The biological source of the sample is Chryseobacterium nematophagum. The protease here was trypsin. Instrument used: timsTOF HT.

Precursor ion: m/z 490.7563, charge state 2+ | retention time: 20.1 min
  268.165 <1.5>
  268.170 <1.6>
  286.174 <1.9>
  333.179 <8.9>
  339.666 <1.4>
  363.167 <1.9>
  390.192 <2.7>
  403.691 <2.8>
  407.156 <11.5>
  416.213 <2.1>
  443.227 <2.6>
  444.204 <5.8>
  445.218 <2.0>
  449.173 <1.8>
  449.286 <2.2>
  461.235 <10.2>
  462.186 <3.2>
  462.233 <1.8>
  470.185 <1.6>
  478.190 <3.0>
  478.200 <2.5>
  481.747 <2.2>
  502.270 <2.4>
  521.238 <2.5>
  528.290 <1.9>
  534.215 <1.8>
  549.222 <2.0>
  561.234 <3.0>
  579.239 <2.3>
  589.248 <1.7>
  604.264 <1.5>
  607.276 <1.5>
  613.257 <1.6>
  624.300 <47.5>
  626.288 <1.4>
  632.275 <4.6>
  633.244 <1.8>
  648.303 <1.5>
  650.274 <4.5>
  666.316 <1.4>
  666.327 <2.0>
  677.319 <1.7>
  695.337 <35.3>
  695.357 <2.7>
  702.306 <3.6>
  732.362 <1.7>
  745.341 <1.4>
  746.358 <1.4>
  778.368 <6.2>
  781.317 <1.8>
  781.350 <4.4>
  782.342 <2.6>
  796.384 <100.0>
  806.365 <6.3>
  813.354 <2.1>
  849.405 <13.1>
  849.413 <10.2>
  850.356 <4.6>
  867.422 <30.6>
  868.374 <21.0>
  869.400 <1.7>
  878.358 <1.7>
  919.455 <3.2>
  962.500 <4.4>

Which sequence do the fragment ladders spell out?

Precursor m/z 490.7563 at 2+ works out to 979.498 Da neutral mass.

y-ion series, C-terminus onward, starting at 19.018 (water plus a proton):
y(n) 333.179: +314.161 = a gap, perhaps K + W
y(n) 461.235: +128.056 = Q
y(n) 624.300: +163.065 = Y
y(n) 695.337: +71.037 = A
y(n) 796.384: +101.047 = T
y(n) 867.422: +71.038 = A
Last y ion to MH+: 113.08 = L/I

Together the steps give LATAYQ{314.161}, with each open stretch written as its mass. Read L as L or I.

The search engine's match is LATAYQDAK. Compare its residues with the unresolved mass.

DAK accounts for the 314.161 gap (calc. 314.159).
The whole peptide comes to 979.497 Da, against 979.498 measured.

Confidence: 99%
What each peak is: 796.384 y7, 624.300 y5, 695.337 y6, 867.422 y8, 407.156 internal-YQD, 461.235 y4, 849.413 y8-H2O, 333.179 y3, 778.368 y7-H2O, 443.227 y4-H2O, 502.270 b5-H2O, 481.747 precursor-H2O++, 286.174 b3, 363.167 internal-AYQ, 677.319 y6-H2O, 268.165 b3-H2O, 607.276 y5-NH3